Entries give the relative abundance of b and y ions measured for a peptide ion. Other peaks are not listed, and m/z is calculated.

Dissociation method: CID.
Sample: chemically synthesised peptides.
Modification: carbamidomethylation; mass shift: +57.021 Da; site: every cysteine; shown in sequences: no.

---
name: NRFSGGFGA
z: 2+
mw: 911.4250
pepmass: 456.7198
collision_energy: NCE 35
ms2:
  - [147.076, 250, "y2"]
  - [271.151, 160, "b2"]
  - [294.145, 160, "y3"]
  - [351.166, 50, "y4"]
  - [383.685, 130, "b7^2"]
  - [399.698, 10, "y8^2"]
  - [408.188, 130, "y5"]
  - [412.196, 819, "b8^2"]
  - [418.220, 110, "b3"]
  - [495.220, 80, "y6"]
  - [505.252, 170, "b4"]
  - [562.273, 80, "b5"]
  - [619.295, 210, "b6"]
  - [642.288, 200, "y7"]
  - [766.363, 999, "b7"]
  - [823.385, 110, "b8"]

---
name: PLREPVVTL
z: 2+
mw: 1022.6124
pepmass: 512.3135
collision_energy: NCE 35
ms2:
  - [211.144, 10, "b2"]
  - [233.150, 509, "y2"]
  - [297.174, 10, "b5^2"]
  - [332.218, 90, "y3"]
  - [346.708, 110, "b6^2"]
  - [367.245, 50, "b3"]
  - [396.242, 280, "b7^2"]
  - [407.245, 20, "y7^2"]
  - [446.766, 999, "b8^2"]
  - [496.288, 70, "b4"]
  - [528.339, 30, "y5"]
  - [593.341, 10, "b5"]
  - [692.409, 340, "b6"]
  - [791.477, 969, "b7"]
  - [813.483, 30, "y7"]
  - [892.525, 100, "b8"]

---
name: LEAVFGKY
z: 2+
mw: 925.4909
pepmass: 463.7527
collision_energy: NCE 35
ms2:
  - [182.081, 100, "y1"]
  - [243.134, 529, "b2"]
  - [310.176, 20, "y2"]
  - [314.171, 190, "b3"]
  - [367.198, 180, "y3"]
  - [373.216, 10, "b7^2"]
  - [413.239, 220, "b4"]
  - [514.266, 490, "y4"]
  - [560.308, 90, "b5"]
  - [613.334, 200, "y5"]
  - [617.329, 20, "b6"]
  - [684.372, 999, "y6"]
  - [745.424, 170, "b7"]
  - [813.414, 50, "y7"]

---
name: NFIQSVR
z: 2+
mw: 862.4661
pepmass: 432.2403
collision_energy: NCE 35
ms2:
  - [175.119, 50, "y1"]
  - [245.143, 10, "y4^2"]
  - [262.119, 400, "b2"]
  - [274.187, 30, "y2"]
  - [301.685, 30, "y5^2"]
  - [361.219, 170, "y3"]
  - [375.203, 430, "b3"]
  - [489.278, 609, "y4"]
  - [503.261, 40, "b4"]
  - [590.293, 10, "b5"]
  - [602.362, 999, "y5"]
  - [749.430, 10, "y6"]

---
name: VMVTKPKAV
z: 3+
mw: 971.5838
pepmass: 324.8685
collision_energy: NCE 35
ms2:
  - [118.086, 20, "y1"]
  - [189.123, 20, "y2"]
  - [207.639, 40, "y4^2"]
  - [231.116, 170, "b2"]
  - [271.687, 20, "y5^2"]
  - [280.167, 40, "b5^2"]
  - [371.745, 999, "y7^2"]
  - [414.271, 120, "y4"]
  - [428.260, 30, "b8^2"]
  - [431.232, 30, "b4"]
  - [437.265, 959, "y8^2"]
  - [542.366, 20, "y5"]
  - [643.414, 20, "y6"]